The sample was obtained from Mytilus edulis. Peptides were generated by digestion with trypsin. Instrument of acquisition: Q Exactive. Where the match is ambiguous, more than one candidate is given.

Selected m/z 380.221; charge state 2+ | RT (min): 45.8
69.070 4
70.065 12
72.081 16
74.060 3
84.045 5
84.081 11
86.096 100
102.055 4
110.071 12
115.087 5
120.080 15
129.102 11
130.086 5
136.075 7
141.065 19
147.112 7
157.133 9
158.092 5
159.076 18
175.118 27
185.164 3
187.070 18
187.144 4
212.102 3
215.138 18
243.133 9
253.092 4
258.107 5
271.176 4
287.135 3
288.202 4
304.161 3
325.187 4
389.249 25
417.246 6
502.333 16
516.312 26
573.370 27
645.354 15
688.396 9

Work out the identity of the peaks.
- 175.118: y1
- 288.202: y2
- 389.249: y3
- 502.333: y4
- 573.370: y5
- 688.396: y6
- 187.070: b2
- 258.107: b3
- 158.092: y1-NH3
- 271.176: y2-NH3
- 159.076: a2
- 187.144: int. LT-CO
- 215.138: int. LT
- 74.060: immonium T
- 86.096: immonium L/I

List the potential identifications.
ADALTLR
ID confidence: 0.99

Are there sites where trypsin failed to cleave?
The peptide contains none.

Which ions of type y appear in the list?
y1, y2, y3, y4, y5 and y6.

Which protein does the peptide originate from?
ATPeV1D (MEDL_53094, A0A8S3UEZ0), residues 37 to 43.